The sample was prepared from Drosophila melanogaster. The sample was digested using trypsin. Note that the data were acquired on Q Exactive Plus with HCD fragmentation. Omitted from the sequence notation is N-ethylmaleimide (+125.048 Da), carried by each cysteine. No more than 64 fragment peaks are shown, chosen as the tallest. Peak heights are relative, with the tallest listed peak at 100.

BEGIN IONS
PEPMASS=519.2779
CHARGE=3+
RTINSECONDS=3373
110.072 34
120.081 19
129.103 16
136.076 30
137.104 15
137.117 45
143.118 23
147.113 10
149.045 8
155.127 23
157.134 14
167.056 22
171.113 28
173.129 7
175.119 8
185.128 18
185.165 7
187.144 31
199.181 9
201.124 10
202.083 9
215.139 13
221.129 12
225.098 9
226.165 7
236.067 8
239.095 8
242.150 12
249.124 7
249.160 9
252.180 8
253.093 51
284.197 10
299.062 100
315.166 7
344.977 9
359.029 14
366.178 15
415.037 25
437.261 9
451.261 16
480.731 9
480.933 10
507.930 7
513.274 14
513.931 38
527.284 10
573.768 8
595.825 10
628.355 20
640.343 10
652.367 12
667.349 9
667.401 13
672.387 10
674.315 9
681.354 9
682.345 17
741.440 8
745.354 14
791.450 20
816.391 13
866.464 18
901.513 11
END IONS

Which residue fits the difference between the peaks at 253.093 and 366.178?
The spacing of 113.085 matches leucine or isoleucine (L/I), whose residue mass is 113.084.

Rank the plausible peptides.
1. DHLSTTPHAWIAAK(+8): 0.99

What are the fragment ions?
{"110.072": "imm H", "137.117": "y1-H2O", "155.127": "y1", "225.098": "a2", "226.165": "y2", "253.093": "b2", "366.178": "b3", "451.261": "y8(2+)", "480.731": "b9(2+)", "480.933": "y13(3+)", "513.274": "parent-H2O(3+)", "573.768": "b10(2+)", "595.825": "y11(2+)", "652.367": "y12(2+)", "667.401": "y6", "901.513": "y8"}